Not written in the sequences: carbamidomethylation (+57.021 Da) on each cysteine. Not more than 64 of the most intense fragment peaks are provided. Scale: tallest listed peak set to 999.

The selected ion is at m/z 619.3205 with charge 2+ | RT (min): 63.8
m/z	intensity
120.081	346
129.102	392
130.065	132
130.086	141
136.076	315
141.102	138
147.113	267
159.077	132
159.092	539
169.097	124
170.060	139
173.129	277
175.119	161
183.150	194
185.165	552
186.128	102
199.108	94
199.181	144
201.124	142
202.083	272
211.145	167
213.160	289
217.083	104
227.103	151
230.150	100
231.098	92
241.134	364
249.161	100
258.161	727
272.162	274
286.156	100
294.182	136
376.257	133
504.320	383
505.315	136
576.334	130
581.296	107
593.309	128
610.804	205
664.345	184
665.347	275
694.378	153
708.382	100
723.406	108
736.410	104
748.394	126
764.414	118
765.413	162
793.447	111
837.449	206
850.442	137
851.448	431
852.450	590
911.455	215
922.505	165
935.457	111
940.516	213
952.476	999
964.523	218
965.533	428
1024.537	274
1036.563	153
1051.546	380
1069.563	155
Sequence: unidentified

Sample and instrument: The protease used was trypsin. Instrument used: Orbitrap Fusion Lumos.